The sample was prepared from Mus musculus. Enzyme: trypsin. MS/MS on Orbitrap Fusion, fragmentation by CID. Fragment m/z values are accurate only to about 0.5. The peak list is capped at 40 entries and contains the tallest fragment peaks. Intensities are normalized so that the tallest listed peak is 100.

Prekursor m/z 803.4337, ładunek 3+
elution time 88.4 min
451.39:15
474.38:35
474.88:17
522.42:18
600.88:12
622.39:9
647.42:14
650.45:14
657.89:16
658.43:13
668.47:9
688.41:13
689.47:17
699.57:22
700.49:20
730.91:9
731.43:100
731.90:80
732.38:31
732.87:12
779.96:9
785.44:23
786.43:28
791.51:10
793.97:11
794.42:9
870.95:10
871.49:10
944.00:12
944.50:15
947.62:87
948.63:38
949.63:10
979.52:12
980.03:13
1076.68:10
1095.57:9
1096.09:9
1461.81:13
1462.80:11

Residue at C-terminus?
K = lysine.

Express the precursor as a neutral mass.
2407.279 Da, found by subtracting 1.00728 from the m/z and multiplying the difference by 3.

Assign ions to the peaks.
451.39 y1, 522.42 y2, 650.45 y3, 947.62 y6, 474.38 y6^2, 1076.68 y7, 668.47 y10^2, 1461.81 b10, 731.43 b10^2, 779.96 b11^2, 944.00 b14^2, 622.39 b8-H2O^2, 657.89 b9-H2O^2, 870.95 b13-H2O^2, 979.52 b15^2 or y15^2, 948.63 y6 13C, 1462.80 b10 13C

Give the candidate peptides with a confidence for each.
[+304.2054]-M[+15.9949]HILEETSAEPSLQAK[+304.2054] - 85% / [+304.2054]-MH[+15.9949]ILEETSAEPSLQAK[+304.2054] - 15%
Too few site-determining ions to place the modification firmly.